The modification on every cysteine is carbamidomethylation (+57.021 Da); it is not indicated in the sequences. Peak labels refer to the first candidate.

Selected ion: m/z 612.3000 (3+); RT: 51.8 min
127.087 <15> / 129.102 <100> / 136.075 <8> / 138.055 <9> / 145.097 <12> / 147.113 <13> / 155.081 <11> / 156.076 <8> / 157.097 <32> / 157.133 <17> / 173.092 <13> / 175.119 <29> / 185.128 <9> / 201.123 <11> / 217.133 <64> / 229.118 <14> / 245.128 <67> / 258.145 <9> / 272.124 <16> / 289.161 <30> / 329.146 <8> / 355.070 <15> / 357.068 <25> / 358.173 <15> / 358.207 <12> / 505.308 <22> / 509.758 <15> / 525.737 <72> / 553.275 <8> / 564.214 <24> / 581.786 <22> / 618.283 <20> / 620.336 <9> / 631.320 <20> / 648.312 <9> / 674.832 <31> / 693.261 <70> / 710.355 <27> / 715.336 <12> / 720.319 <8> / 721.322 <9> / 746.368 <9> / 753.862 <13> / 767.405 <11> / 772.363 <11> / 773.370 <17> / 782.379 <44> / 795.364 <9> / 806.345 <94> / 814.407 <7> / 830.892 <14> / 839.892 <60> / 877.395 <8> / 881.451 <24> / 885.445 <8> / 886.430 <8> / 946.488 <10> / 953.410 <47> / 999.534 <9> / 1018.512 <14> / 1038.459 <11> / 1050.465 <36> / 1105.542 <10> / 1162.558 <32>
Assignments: [(129.102, "a1+"), (157.097, "b1+"), (175.119, "y1+"), (258.145, "int ASV"), (272.124, "b2+"), (329.146, "b3+"), (505.308, "y4+"), (509.758, "y8++"), (525.737, "b11-H2O++"), (553.275, "y9++"), (581.786, "y10++"), (620.336, "y5+"), (631.320, "y11++"), (674.832, "y12++"), (710.355, "y13++"), (753.862, "y14++"), (767.405, "y6+"), (773.370, "y15-H2O++"), (782.379, "y15++"), (830.892, "b16++"), (839.892, "y16++"), (881.451, "y7+"), (1018.512, "y8+"), (1050.465, "b11-H2O+"), (1105.542, "y9+"), (1162.558, "y10+")]
Suggested sequence: [Carbamyl]-LDGSASVGSHNFDTTKR
Probability: 0.90
Intensity explained: 48%; Bond coverage: 14 of 16; Order not fixed by the main ion series: T14-K16
Probable co-eluting peptide: RPSSGISEALISENENK/3 at m/z 610.98, with y1+ 147.113, y6+ 720.319, b8+ 814.407, b9+ 885.445, y8+ 946.488

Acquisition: This one is from Homo sapiens. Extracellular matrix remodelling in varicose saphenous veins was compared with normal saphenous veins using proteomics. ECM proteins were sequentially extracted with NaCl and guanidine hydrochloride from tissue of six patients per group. Sample conditions: material: saphenous vein tissue; clinical group: varicose vein; extract: 4 M guanidine hydrochloride extract. Note that fragmentation was by HCD.